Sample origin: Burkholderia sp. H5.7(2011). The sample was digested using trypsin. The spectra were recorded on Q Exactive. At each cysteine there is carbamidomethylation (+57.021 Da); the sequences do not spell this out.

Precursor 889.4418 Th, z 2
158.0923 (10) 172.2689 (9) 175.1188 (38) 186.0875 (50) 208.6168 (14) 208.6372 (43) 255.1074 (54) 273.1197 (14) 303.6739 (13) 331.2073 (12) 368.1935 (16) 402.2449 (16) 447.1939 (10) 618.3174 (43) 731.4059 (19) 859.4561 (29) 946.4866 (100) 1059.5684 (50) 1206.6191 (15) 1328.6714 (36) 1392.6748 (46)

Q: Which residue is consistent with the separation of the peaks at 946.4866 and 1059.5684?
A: The distance between the peaks is 113.0818, which fits the residue mass of leucine or isoleucine (L/I), 113.0841.

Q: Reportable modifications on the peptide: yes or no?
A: Yes, record oxidation on M7.

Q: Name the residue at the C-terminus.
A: R = arginine.

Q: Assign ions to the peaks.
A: y9 946.4866; b3-H2O 255.1074; y10 1059.5684; b2 186.0875; y13 1392.6748; y6 618.3174; y1 175.1188; y13-CH4SO 1328.6714; y8 859.4561; y7 731.4059; b4-H2O 368.1935; y4 402.2449; y11 1206.6191; b3 273.1197; y3 331.2073; a2 158.0923

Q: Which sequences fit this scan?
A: NASLGEM[Oxidation]ISQLSEAGVR (confidence 0.99)

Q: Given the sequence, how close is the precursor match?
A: Theoretical m/z = 889.4411, thus error = +0.8 ppm.